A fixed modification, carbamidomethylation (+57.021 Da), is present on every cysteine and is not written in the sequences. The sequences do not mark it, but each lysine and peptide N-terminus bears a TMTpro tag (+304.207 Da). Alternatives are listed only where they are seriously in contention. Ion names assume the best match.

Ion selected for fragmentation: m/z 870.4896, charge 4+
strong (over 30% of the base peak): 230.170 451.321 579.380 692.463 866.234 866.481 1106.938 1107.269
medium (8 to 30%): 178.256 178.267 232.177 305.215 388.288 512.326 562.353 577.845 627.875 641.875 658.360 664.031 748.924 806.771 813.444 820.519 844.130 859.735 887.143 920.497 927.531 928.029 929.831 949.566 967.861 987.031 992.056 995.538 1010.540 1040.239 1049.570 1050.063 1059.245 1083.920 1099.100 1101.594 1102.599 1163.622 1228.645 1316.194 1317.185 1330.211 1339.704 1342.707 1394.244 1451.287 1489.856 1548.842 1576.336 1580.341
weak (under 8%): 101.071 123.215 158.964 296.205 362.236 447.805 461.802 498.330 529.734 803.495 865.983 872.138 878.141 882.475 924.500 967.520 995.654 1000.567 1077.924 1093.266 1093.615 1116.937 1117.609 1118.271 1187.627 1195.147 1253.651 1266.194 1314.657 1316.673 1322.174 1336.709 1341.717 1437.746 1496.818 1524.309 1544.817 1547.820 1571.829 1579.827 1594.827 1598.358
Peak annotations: 451.321 [y1], 579.380 [y2], 692.463 [y3], 820.519 [y4], 949.566 [y5], 1489.856 [y10], 927.531 [y13++], 992.056 [y14++], 1049.570 [y15++], 1099.100 [y16++], 1228.645 [y18++], 362.236 [b1], 461.802 [b3++], 512.326 [b4++], 577.845 [b5++], 641.875 [b6++], 748.924 [b8++], 813.444 [b9++], 995.538 [b12++], 664.031 [b12+++], 844.130 [b17+++], 1330.211 [b18++], 887.143 [b18+++], 1394.244 [b19++], 929.831 [b19+++], 967.520 [b20+++], 562.353 [y2-NH3], 803.495 [y4-NH3], 987.031 [b12-NH3++], 865.983 [prec-H2O++++], 866.234 [prec-NH3++++], 101.071 [imm. Q], 305.215 [tag ion], 866.481 [prec-NH3++++ M+1], 928.029 [y13++ M+1], 967.861 [b20+++ M+1], 1050.063 [y15++ M+1]
Peptide matches:
1) GKQTMQVDEHARPQTTLEQLQK - 99%
Chemical formula: C131[13C]21H255N37[15N]6O46S
Calculated mass: 3477.9184 Da
Error: +3.1 ppm
Matched intensity: 47%
Source protein: 3-ketoacyl-CoA thiolase, mitochondrial (Acaa2, Q8BWT1)
Protein positions: 213-234
Taxon: Mus musculus
Precursor neutral mass: 3477.929 Da
Residues whose order the peaks leave open: K2-Q3, H10-R12, P13-L17

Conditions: The sample derives from Mus musculus. The sample: material: heart. The digesting enzyme was trypsin. MS/MS on Orbitrap Fusion Lumos, fragmentation by HCD.